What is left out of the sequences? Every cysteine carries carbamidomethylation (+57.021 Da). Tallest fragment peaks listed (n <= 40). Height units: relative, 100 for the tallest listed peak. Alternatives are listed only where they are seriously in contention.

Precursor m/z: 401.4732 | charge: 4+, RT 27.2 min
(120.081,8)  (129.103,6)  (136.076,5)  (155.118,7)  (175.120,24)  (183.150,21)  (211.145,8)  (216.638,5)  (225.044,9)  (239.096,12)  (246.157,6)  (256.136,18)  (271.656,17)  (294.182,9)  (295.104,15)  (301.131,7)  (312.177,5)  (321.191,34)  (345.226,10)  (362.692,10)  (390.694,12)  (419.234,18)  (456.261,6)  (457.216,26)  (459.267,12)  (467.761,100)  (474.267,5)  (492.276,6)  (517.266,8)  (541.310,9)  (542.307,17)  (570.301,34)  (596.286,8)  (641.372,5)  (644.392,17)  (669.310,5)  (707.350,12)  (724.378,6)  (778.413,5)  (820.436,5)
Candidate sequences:
1. GAGRDIVPLYETRR [99%]
Molecular formula: C69H115N23O21 | Mass error: -0.1 ppm | Backbone bonds with an ion: 8 of 13
What each peak is: 467.76: y7++; 570.30: b6+; 457.22: b5+; 175.12: y1+; 183.15: internal-PL-CO; 419.23: y6++; 542.31: a6+; 707.35: y5-NH3+; 362.69: y5++; 211.15: internal-PL; 492.28: y12+++; 724.38: y5+; 216.64: y3++; 312.18: y7+++; 820.44: y6-NH3+; 136.08: imm(Y)

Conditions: Experimental condition: organism: Arabidopsis thaliana; strain: Columbia; material: submerged culture medium; genotype: wild type; medium: B5 liquid medium with 1% sucrose; extract: Lys-C/trypsin digest. The peptides result from digestion with trypsin. Instrument: Q Exactive (fragmentation by HCD).